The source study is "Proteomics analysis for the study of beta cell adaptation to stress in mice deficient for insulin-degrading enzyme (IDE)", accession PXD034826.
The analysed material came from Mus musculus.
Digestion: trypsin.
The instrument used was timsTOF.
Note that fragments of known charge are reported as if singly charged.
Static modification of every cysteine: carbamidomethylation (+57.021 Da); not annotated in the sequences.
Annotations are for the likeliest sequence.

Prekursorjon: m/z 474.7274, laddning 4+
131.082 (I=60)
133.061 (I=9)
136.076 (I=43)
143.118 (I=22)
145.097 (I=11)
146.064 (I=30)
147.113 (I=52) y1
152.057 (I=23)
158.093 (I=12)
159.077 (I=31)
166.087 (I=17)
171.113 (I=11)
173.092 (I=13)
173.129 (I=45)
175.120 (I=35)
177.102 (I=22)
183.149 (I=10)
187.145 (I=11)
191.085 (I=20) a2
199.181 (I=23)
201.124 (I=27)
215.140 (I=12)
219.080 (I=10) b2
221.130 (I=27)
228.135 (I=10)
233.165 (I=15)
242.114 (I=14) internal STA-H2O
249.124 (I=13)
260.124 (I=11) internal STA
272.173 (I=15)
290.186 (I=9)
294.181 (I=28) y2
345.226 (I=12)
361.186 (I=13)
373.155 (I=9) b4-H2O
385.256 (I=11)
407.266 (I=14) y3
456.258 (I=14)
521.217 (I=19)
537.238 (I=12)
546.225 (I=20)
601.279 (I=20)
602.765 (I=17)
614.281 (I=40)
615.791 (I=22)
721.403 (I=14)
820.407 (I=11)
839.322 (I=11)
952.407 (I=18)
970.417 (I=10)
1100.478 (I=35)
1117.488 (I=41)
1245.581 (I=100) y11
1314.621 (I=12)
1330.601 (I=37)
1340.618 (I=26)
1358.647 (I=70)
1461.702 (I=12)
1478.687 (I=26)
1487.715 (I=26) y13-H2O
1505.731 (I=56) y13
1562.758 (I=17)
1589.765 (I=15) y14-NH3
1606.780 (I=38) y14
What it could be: {"M[Oxidation]AATFIGNSTAIQELFK with a calcium ion in place of two protons (+37.947 Da) (unlocalised)": "90%"}